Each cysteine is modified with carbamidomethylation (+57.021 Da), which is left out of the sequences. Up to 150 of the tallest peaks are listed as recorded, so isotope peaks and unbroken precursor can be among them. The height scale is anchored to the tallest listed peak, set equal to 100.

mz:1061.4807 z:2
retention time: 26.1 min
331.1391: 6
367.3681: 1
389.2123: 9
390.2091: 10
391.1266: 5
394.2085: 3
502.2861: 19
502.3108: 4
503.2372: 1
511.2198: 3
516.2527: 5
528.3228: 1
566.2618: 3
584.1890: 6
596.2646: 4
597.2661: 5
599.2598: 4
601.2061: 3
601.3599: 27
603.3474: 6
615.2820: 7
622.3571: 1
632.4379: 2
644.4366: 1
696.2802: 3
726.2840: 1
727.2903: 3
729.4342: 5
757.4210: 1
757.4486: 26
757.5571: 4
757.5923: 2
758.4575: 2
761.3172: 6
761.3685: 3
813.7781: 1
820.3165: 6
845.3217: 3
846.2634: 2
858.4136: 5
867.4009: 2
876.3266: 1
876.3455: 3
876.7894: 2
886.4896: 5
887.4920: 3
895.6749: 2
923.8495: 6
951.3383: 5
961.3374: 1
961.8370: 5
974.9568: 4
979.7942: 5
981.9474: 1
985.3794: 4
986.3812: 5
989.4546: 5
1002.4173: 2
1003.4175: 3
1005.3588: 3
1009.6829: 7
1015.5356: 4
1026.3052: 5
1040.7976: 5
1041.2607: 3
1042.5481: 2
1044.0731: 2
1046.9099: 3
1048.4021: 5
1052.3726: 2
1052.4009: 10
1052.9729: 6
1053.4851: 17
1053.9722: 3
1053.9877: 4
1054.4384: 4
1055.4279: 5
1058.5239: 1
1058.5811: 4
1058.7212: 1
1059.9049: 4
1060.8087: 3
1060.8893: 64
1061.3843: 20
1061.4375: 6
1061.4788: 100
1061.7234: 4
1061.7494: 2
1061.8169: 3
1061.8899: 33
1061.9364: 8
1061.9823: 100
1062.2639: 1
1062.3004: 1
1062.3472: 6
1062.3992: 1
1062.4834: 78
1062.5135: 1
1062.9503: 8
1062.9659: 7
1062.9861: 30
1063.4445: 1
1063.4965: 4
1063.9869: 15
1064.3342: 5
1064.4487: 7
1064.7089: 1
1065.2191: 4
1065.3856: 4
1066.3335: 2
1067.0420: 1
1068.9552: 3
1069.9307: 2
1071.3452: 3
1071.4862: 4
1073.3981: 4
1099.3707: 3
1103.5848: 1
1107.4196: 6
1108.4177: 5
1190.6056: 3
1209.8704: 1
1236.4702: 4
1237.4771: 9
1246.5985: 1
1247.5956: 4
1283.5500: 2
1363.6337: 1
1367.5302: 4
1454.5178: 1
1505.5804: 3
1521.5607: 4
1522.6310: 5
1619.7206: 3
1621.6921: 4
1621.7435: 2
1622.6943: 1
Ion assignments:
* 389.2123 = y4
* 502.2861 = y5 +I
* 601.3599 = y6 +V
* 757.4486 = y8 +GV
* 886.4896 = y9 +E
* 1015.5356 = y10 +E
* 1246.5985 = y13 +GSS
* 1619.7206 = y16 +EED
* 867.4009 = y17++ +N
* 503.2372 = b5
* 761.3172 = b7 +EE
* 876.3455 = b8 +D
* 1107.4196 = b11 +GSS
* 1236.4702 = b12 +E
* 1052.9729 = prec-NH3++
* 1061.4788 = prec++
* 758.4575 = y8 iso1
* 887.4920 = y9 iso1
* 1108.4177 = b11 iso1
Proposed sequence: SSTINEEDGSSEEGVVINAGK (confidence 0.90)
Elemental formula: C85H140N24O39; Monoisotopic mass: 2120.9710 Da; Precursor mass error: -11.4 ppm; Intensity explained: 24%; Measured neutral mass: 2120.947 Da

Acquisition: Recorded for this sample: organism: Macaca fascicularis; material: sperm. Protease for the digest: trypsin. The mass spectrometer was timsTOF Pro.